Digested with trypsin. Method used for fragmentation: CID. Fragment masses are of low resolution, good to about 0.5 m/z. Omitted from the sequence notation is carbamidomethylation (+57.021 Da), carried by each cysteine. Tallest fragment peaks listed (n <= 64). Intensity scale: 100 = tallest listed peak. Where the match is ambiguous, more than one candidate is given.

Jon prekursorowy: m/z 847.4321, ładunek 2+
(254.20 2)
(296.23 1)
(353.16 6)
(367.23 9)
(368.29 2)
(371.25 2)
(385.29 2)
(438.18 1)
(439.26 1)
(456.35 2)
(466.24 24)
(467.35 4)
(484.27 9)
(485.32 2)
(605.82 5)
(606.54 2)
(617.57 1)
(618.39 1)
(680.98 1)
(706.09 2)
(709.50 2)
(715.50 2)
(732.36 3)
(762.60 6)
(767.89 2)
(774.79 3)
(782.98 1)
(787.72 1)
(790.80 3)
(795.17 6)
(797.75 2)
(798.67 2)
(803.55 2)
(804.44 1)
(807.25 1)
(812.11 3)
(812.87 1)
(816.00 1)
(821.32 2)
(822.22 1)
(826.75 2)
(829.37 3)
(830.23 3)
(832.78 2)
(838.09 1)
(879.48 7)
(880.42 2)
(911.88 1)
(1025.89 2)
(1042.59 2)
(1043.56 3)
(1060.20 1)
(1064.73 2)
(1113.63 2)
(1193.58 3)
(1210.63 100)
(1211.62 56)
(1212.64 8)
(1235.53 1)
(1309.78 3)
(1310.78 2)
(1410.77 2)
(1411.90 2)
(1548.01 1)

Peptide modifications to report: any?
Modifications to report: none.

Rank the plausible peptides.
AVITVPAYFNDAERQ 0.99

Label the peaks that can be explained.
367.23 -> b4-H2O, 368.29 -> b4-H2O M+1, 456.35 -> a5, 466.24 -> b5-H2O, 484.27 -> b5, 605.82 -> y10++, 618.39 -> y5, 732.36 -> y6, 762.60 -> y13++, 812.11 -> y14++, 879.48 -> y7, 880.42 -> y7 M+1, 1042.59 -> y8, 1193.58 -> y10-NH3, 1210.63 -> y10, 1211.62 -> y10 M+1, 1309.78 -> y11, 1310.78 -> y11 M+1, 1410.77 -> y12, 1411.90 -> y12 M+1

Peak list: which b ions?
b5.

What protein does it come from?
Chaperone protein DnaK (dnaK, P17820), residues 112 to 126.